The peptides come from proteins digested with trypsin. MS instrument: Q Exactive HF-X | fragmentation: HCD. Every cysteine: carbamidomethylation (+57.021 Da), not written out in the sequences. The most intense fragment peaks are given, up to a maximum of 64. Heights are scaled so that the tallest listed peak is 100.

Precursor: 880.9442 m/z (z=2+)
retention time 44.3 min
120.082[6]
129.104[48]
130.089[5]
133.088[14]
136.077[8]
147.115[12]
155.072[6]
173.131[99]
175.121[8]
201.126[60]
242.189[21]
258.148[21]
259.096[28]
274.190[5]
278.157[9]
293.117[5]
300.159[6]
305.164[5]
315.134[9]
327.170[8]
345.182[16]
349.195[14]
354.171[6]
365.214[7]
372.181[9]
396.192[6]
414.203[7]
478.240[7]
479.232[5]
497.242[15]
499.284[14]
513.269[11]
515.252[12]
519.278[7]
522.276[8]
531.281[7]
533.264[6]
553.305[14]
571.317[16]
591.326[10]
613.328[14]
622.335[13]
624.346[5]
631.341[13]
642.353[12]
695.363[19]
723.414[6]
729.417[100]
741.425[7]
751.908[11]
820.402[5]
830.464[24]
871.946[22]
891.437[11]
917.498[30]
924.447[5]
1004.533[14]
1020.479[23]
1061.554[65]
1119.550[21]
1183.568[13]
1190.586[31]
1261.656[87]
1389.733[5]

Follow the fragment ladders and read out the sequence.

The precursor at m/z 880.9442, charge 2+, has a neutral mass of 1759.874 Da.

With water plus a proton (19.018) as the starting point, the y ladder from the C-terminus reads:
y1 147.115: +128.097 = K
y2 278.157: +131.042 = M
y3 349.195: +71.038 = A
y4 478.240: +129.045 = E
y5 591.326: +113.086 = L/I
y7 820.402: +229.076 = possibly D + N
y8 891.437: +71.035 = A
y9 1020.479: +129.042 = E
y10 1119.550: +99.071 = V
y11 1190.586: +71.036 = A
y13 1389.733: +199.147 = possibly A + K
The last y ion falls 371.15 short of MH+, which corresponds to an open gap

The b ions, taken from the N-terminus, build up from a proton (1.007):
b2 259.096: +258.089 = a gap consistent with E + E
b3 372.181: +113.085 = L/I
b5 571.317: +199.136 = possibly A + K
b6 642.353: +71.036 = A
b7 741.425: +99.072 = V

These steps get as far as [258.089 Da]L[199.136 Da]AVEA[229.076 Da]LEAMK, leaving the gaps open. L = Leu or Ile.

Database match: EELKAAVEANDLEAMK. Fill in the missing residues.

- EE: calculated 258.085, observed 258.089
- KA: calculated 199.132, observed 199.136
- ND: calculated 229.070, observed 229.076
Peptide mass: 1759.866 Da (calculated).

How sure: 0.90
Annotation:
| m/z | ion |
|---|---|
| 147.115 | y1 +K |
| 278.157 | y2 +M |
| 349.195 | y3 +A |
| 478.240 | y4 +E |
| 591.326 | y5 +L |
| 820.402 | y7 +ND |
| 891.437 | y8 +A |
| 1020.479 | y9 +E |
| 1119.550 | y10 +V |
| 1190.586 | y11 +A |
| 1389.733 | y13 +KA |
| 695.363 | y13^2 |
| 751.908 | y14^2 +L |
| 259.096 | b2 +EE |
| 372.181 | b3 +L |
| 571.317 | b5 +KA |
| 642.353 | b6 +A |
| 741.425 | b7 +V |
| 129.104 | y1-18 |
| 130.089 | y1-17 |
| 354.171 | b3-18 |
| 553.305 | b5-18 |
| 624.346 | b6-18 |
| 723.414 | b7-18 |
| 519.278 | b10-18^2 |
| 871.946 | p-18^2 |
| 300.159 | int(AVE) |
| 315.134 | int(EAN) |
| 414.203 | int(VEAN) |